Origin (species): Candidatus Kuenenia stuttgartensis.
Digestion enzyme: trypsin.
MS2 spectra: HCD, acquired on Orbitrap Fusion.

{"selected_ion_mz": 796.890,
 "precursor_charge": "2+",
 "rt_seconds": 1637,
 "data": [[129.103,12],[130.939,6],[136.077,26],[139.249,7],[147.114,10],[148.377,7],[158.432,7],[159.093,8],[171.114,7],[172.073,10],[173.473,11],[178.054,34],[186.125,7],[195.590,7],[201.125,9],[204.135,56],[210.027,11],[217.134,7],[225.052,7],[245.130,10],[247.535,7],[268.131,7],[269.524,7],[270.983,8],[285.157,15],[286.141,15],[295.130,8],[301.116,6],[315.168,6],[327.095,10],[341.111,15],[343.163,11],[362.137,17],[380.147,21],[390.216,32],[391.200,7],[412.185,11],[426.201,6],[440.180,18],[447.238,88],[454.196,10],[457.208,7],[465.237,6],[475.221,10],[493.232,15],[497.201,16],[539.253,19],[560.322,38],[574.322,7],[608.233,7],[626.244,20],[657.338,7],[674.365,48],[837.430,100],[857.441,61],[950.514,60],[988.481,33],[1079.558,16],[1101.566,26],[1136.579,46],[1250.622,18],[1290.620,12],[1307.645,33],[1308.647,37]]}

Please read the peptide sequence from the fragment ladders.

Precursor record: m/z 796.890 | charge 2+ | neutral mass 1591.765 Da.

The y series is read from the C-terminus and starts from water plus a proton (19.018):
y1 147.114: +128.096 = K
y2 204.135: +57.021 = G
y3 390.216: +186.081 = W
y4 447.238: +57.022 = G
y5 560.322: +113.084 = L/I
y6 674.365: +114.043 = N
y7 837.430: +163.065 = Y
y8 950.514: +113.084 = L/I
y9 1079.558: +129.044 = E
y10 1136.579: +57.021 = G
y11 1250.622: +114.043 = N
y12 1307.645: +57.023 = G
From the last y ion to the intact peptide (MH+): 285.13 = a gap that could be E + R

b series, N-terminal residue first, counted from a proton (1.007):
b(n) 286.141: +285.134 = a gap that could be E + R, or V + W
b(n) 343.163: +57.022 = G
b(n) 457.208: +114.045 = N

These steps get as far as [gap 285.134]GNGELYNLGWGK, leaving the gaps open. Each L may be isoleucine.

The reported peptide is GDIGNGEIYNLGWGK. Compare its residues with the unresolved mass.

285.134 Da is GDI, whose residues add up to 285.132.
Its calculated mass is 1591.763 Da, and the precursor gives 1591.765.

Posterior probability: 99%
Annotation: {"129.103": "y1-H2O", "136.077": "immonium Y", "147.114": "y1", "159.093": "immonium W", "171.114": "int(IG)", "172.073": "int(GN)", "186.125": "y2-H2O", "204.135": "y2", "268.131": "b3-H2O", "285.157": "int(IGN)", "286.141": "b3", "301.116": "int(NGE)", "315.168": "a4", "343.163": "b4", "390.216": "y3", "391.200": "int(IYN)", "440.180": "b5-NH3", "447.238": "y4", "457.208": "b5", "497.201": "b6-NH3", "560.322": "y5", "626.244": "b7-NH3", "657.338": "y6-NH3", "674.365": "y6", "837.430": "y7", "950.514": "y8", "1079.558": "y9", "1136.579": "y10", "1250.622": "y11", "1290.620": "y12-NH3", "1307.645": "y12", "1308.647": "y12 M+1"}